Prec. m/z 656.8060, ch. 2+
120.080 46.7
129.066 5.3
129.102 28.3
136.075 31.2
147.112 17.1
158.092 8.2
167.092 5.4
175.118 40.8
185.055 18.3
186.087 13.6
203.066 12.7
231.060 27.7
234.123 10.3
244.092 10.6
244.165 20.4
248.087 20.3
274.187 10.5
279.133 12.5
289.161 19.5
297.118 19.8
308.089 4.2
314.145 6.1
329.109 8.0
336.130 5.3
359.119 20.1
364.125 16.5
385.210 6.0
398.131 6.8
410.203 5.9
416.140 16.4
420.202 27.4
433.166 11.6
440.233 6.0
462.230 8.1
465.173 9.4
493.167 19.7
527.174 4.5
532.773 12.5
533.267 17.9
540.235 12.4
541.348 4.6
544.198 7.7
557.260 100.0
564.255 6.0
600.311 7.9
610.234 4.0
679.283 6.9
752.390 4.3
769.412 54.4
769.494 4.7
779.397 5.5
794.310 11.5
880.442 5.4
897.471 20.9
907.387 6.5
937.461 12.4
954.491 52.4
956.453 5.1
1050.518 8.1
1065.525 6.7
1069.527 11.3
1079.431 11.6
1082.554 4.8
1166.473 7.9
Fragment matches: y1 +R = 175.118; y2 +N = 289.161; y3 +M = 420.202; y4 +H = 557.260; y6 +LV = 769.412; y6 2+ = 385.210; y7 +Q = 897.471; y8 +G = 954.491; y9 +Q = 1082.554; b2 +DD = 231.060; b3 +Q = 359.119; b4 +G = 416.140; b5 +Q = 544.198; y1-NH3 = 158.092; y4-NH3 = 540.235; y6-NH3 = 752.390; y7-NH3 = 880.442; y8-NH3 = 937.461; y9-NH3 = 1065.525; y9-NH3 2+ = 533.267; b4-H2O = 398.131; b5-NH3 = 527.174; a2 = 203.066; int QG = 186.087; int DQ = 244.092; int QGQ = 314.145
Proposed peptide: DDQGQLVHMNR (firm)
Calculated monoisotopic mass: 1311.5990 Da
Error: -1.2 ppm
Intensity explained: 53%
Order taken from the database: L6-V7

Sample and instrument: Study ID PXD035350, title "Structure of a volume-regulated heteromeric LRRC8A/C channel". Species in the dataset: Homo sapiens and Mus musculus. The digest was prepared with trypsin. Which instrument? Orbitrap Exploris 480.